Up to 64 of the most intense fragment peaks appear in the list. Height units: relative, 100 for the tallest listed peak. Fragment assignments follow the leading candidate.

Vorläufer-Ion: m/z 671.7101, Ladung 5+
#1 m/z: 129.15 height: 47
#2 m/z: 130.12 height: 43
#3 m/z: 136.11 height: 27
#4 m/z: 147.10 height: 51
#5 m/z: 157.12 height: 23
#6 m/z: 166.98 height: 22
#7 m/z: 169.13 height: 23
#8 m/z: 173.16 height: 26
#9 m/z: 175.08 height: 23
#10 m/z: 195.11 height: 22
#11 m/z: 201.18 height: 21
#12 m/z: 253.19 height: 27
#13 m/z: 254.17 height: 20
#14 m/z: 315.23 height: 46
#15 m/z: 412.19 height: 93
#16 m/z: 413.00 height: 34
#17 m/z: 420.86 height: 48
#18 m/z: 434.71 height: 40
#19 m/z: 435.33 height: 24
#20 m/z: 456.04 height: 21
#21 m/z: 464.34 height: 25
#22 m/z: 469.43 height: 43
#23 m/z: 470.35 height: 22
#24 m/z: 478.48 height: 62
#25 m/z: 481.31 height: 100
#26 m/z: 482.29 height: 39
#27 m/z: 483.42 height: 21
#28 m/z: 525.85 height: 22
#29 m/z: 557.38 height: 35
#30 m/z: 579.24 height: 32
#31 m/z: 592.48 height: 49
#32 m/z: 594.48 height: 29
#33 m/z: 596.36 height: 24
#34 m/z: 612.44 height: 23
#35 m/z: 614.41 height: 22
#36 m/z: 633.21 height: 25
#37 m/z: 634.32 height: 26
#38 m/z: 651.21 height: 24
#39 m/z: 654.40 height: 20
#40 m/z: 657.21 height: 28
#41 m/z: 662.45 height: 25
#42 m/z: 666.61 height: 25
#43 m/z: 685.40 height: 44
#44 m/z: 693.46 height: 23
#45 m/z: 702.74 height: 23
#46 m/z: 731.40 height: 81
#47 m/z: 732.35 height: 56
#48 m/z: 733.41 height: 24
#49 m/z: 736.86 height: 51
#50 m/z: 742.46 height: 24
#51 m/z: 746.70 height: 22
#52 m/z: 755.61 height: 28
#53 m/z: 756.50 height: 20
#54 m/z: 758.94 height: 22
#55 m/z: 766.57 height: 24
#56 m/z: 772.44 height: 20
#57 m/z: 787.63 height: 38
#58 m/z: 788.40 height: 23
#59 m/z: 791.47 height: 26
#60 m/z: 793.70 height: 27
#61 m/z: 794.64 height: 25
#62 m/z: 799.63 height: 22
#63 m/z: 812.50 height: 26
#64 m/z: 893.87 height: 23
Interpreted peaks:
147.10: y1 +K
315.23: y3 +PA
579.24: y5 +PS[Phospho]
434.71: b7^2
478.48: b8^2 +S
592.48: b10^2 +LD
685.40: b12^2 +EG
758.94: b13^2 +M[Oxidation]
787.63: b14^2 +G
481.31: y5-H3PO4
594.48: y6-H3PO4
129.15: a1 or y1-H2O
201.18: y2-NH3 or b3^2
731.40: b6 or y7-H3PO4
Sequence: RPFTNDHSLDEGM[Oxidation]GLVHSNTATEHIPS[Phospho]PAK
Confidence: good, 95%
Modified residues: oxidation on M13 and phosphorylation on S27
Share of listed intensity explained: 32%

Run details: organism=Mus musculus. Which instrument? Orbitrap Fusion Lumos. Fragments were measured at unit resolution, so match them within 0.5 m/z.